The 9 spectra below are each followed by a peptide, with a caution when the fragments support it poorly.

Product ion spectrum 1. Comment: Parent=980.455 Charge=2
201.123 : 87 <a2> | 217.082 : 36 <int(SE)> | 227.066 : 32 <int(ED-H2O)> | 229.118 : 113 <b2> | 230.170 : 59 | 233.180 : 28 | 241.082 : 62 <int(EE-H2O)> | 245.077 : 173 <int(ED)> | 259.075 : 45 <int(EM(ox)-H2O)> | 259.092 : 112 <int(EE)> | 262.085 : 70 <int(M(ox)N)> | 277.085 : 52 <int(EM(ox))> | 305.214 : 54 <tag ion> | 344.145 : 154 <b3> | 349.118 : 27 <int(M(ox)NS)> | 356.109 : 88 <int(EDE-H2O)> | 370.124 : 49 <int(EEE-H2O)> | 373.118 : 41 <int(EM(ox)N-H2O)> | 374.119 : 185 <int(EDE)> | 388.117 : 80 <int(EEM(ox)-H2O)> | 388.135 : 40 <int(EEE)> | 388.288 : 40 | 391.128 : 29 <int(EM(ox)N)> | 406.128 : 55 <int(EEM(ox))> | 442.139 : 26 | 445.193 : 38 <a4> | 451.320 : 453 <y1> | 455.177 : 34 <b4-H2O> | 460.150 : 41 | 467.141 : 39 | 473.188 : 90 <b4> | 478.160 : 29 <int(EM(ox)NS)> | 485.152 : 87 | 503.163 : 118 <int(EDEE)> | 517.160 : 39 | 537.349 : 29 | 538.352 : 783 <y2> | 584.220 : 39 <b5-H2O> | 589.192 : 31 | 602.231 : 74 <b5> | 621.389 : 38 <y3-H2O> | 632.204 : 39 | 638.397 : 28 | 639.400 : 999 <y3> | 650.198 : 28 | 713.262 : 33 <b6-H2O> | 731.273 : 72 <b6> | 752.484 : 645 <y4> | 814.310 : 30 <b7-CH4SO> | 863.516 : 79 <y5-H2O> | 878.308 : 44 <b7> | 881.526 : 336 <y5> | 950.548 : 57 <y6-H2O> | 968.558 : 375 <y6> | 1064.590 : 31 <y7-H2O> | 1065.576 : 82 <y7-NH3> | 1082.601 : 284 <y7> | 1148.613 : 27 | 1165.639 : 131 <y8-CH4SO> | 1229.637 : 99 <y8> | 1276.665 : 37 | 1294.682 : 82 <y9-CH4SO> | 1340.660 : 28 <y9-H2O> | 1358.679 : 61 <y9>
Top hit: VEDEEEM(ox)NSELTSK(tmtpro) [99%]
Protein match: Myosin heavy chain, cardiac muscle isoform isoform X3 (LOC103050634, A0A9F2QWV4)

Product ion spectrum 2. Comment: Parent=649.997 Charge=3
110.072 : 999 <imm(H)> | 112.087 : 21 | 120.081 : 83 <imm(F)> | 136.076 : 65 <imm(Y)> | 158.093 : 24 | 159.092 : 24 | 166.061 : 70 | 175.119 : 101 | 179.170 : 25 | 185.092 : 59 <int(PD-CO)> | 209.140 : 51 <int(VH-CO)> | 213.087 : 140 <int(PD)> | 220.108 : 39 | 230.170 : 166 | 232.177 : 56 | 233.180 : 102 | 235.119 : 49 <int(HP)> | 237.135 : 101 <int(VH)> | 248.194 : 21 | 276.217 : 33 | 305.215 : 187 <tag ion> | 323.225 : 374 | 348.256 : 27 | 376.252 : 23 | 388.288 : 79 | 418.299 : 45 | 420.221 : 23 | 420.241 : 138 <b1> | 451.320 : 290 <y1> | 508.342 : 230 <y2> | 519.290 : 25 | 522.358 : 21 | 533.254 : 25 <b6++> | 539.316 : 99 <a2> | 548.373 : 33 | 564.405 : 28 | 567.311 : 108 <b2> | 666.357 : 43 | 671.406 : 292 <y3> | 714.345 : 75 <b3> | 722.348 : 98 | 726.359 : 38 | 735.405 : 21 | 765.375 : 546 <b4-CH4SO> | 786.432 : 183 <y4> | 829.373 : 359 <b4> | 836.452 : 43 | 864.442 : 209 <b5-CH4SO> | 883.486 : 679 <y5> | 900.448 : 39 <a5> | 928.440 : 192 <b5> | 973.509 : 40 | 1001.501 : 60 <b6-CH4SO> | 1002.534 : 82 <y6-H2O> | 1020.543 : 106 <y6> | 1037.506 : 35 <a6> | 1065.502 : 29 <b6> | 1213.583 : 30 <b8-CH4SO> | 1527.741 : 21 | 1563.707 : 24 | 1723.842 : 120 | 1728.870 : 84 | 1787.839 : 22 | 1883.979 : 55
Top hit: (tmtpro)-N(deam)FM(ox)DVHPDYGK(tmtpro) [99%]
Protein match: Catalase (CAT, A0A9F2WGG4)

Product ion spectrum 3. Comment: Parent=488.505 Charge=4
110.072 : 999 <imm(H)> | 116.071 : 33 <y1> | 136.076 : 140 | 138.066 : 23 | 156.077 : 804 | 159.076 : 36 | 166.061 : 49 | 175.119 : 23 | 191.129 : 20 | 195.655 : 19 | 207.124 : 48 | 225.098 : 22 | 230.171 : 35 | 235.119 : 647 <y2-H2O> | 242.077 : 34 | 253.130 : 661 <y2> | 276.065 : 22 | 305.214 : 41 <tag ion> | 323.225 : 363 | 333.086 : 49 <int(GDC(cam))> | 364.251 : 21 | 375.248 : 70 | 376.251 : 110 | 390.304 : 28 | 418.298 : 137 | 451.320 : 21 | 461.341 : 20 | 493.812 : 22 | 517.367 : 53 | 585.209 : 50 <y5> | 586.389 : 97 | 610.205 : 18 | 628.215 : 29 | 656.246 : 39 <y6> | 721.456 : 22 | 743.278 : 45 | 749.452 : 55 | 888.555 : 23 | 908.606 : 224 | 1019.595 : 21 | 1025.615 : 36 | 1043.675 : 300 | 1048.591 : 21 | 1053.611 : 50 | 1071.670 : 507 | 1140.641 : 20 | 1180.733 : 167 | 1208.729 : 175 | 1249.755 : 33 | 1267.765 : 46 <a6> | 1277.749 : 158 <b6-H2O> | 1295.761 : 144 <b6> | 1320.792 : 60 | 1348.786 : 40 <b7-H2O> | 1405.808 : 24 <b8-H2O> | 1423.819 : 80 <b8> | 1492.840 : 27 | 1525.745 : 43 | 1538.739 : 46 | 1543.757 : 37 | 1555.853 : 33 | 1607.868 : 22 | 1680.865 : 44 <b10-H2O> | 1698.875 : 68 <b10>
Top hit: (tmtpro)-K(tmtpro)PC(cam)SLTAGDC(cam)HP [55%]

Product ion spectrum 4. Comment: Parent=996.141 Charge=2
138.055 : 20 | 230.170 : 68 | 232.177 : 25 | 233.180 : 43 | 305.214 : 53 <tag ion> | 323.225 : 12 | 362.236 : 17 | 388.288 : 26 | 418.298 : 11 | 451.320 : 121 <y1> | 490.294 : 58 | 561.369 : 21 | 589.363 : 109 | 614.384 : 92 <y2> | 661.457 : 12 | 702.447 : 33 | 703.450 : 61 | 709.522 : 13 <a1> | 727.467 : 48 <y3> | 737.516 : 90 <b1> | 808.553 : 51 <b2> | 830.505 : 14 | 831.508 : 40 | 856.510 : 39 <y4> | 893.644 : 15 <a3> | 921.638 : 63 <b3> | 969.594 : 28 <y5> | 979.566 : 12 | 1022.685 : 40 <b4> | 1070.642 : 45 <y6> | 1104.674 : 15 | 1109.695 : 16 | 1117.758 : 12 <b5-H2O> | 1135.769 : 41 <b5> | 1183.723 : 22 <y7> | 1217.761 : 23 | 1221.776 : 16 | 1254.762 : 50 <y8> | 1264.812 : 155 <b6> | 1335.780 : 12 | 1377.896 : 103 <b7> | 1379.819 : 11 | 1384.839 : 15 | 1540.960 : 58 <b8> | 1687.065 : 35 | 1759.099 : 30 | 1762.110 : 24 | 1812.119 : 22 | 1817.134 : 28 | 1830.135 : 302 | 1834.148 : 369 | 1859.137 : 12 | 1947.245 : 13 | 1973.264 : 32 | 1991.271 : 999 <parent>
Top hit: (tmtpro)-K(tmtpro)ALTLEIYK(tmtpro) [99%]
Protein match: Creatine kinase M-type (CKM, A0A9F2QYM1)

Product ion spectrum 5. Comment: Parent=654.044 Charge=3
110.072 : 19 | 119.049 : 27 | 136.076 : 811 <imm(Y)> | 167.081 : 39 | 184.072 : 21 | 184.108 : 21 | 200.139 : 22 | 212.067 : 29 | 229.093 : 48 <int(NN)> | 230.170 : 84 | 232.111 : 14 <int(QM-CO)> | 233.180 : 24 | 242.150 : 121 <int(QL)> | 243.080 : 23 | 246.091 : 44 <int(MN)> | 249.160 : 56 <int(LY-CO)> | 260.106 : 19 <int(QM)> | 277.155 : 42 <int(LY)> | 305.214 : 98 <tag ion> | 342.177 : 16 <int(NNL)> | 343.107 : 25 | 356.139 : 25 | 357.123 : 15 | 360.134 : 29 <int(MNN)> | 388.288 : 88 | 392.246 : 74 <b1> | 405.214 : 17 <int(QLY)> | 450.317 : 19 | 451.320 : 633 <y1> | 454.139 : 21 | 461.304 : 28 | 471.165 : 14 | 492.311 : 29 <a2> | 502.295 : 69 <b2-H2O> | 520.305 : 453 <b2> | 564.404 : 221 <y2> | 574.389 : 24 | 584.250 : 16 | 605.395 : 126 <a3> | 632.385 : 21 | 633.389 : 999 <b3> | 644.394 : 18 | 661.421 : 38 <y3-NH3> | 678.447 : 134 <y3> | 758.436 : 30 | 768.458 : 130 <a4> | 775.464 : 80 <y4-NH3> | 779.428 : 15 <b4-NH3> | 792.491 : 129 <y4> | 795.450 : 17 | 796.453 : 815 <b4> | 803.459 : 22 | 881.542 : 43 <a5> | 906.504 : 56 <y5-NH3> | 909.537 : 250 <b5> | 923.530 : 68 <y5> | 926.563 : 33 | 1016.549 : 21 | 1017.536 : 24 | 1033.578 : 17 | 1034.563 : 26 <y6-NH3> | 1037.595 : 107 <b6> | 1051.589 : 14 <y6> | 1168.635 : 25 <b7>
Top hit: (tmtpro)-SQLYLQMNNLK(tmtpro) [99%]
Protein match: Uncharacterized protein LOC103051937 (LOC103051937, A0A9F5J8E0)

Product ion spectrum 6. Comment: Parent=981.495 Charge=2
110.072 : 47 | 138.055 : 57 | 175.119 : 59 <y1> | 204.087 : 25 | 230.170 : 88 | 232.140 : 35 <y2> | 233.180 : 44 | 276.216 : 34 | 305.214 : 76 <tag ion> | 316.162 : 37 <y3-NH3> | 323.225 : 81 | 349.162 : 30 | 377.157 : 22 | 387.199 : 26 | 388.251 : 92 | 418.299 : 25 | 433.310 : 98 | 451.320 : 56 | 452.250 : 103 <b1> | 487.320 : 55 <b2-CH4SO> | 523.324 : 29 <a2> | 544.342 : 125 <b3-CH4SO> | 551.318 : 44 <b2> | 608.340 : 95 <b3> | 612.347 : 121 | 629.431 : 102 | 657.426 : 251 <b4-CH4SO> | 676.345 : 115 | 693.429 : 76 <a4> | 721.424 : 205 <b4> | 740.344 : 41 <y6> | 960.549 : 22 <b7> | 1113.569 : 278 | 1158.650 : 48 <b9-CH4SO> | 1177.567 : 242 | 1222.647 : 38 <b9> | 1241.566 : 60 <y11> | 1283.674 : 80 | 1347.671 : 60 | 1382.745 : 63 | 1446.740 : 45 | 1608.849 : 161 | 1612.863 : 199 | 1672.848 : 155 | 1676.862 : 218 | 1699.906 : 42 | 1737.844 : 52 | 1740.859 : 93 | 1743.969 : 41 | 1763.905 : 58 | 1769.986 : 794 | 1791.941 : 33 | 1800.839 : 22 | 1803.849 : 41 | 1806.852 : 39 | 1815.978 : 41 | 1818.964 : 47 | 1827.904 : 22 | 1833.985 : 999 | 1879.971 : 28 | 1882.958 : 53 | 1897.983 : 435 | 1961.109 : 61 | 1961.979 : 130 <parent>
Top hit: (tmtpro)-M(ox)VGIPAAFDM(diox)MLTGR [20%]; alternatively (tmtpro)-M(ox)VGIPAAFDMM(diox)LTGR [20%]
Localization is not certain.

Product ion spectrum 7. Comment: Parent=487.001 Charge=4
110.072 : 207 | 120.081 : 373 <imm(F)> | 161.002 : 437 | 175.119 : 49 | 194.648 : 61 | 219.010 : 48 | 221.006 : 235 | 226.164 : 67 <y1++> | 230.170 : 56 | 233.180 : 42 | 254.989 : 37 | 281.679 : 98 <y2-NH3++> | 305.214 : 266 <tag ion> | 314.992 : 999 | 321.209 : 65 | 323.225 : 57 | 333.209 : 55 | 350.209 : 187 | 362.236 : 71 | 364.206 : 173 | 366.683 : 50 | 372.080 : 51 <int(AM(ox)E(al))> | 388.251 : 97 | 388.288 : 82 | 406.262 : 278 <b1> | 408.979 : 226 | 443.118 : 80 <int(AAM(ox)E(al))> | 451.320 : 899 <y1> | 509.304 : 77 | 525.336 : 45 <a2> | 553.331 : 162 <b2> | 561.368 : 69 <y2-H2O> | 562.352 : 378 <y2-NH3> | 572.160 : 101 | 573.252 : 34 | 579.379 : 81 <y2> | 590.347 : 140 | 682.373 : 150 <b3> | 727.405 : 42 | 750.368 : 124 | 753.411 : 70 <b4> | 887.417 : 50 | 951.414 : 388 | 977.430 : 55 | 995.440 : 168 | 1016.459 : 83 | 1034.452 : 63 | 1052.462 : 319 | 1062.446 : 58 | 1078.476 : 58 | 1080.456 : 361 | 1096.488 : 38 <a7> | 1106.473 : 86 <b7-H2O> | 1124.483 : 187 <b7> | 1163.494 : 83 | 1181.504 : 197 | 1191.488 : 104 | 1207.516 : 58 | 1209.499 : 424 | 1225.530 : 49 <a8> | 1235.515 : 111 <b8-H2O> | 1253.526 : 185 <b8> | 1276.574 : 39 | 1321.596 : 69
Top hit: (tmtpro)-TFEAAM(ox)EELQK(tmtpro) with an aluminium ion in place of three protons (+23.958 Da); the site is not settled [90%]
Protein match: Titin (TTN, A0A9F5I8Y1)

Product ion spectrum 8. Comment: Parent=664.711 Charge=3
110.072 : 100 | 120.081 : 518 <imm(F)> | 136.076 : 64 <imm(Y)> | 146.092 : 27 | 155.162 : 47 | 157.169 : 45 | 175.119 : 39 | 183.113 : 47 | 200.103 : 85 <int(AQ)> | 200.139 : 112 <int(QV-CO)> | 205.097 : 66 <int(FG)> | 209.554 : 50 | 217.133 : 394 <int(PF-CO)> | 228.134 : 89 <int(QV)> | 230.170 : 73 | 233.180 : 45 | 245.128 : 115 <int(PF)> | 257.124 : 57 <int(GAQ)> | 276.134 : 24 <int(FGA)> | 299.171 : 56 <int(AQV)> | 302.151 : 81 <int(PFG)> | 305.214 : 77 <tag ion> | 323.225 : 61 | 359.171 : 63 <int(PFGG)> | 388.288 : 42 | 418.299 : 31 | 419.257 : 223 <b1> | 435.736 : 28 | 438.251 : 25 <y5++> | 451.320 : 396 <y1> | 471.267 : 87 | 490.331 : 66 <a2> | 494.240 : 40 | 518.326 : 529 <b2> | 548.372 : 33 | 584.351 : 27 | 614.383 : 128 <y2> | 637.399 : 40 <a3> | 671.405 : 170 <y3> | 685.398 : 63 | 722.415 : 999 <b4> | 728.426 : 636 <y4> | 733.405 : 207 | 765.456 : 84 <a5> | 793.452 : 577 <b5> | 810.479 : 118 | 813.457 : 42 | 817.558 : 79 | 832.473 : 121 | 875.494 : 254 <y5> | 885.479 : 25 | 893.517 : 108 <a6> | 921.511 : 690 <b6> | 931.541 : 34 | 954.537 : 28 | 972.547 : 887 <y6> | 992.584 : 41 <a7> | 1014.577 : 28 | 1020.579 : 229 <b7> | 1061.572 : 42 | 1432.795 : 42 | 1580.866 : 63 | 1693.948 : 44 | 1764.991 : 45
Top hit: (tmtpro)-NVFGAQVPFGGYK(tmtpro) [99%]
Protein match: aldehyde dehydrogenase (NAD(+)) (ALDH2, A0A9F2R1N7)

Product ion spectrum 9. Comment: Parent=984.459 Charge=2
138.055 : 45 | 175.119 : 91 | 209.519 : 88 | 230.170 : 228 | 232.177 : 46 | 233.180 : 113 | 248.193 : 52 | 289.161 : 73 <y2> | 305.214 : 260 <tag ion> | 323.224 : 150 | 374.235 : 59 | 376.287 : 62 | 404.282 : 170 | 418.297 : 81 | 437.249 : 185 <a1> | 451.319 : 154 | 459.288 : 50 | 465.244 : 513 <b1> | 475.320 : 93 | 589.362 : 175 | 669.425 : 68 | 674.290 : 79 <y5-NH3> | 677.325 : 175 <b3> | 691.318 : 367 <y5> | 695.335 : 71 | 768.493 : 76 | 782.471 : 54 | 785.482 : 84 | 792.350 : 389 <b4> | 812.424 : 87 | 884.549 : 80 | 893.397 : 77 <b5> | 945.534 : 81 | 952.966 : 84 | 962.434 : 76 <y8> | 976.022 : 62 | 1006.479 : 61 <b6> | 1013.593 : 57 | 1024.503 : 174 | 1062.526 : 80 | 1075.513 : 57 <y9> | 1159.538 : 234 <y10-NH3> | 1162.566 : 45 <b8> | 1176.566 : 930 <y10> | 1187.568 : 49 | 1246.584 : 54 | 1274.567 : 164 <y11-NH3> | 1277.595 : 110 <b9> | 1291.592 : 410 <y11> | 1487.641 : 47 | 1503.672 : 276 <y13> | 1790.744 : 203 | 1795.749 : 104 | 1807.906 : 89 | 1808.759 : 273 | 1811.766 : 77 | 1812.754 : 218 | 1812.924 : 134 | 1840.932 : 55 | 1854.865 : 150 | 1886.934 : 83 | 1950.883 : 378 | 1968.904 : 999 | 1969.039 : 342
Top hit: (tmtpro)-C(cam)PDN(deam)TIGVDC(cam)LERN [99%]
Protein match: Nidogen-1 (NID1, A0A9F2R418)

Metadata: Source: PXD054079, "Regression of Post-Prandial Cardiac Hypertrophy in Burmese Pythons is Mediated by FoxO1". Sample source (organism): Python bivittatus. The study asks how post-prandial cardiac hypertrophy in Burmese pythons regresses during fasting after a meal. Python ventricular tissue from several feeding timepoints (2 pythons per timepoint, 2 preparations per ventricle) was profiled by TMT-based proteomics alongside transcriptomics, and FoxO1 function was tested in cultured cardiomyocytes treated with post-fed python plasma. Ventricle lysed in SDS buffer, reduced/alkylated, SP3 digestion with Lys-C/trypsin, TMTpro 16-plex labelling, high-pH reversed-phase fractionation into 12 fractions, nano C18 LC on Q Exactive HF-X, HCD MS2 data-dependent top-15. Protease: trypsin. Run on Q Exactive HF-X. The software merged each recognised isotope cluster into one peak at charge 1.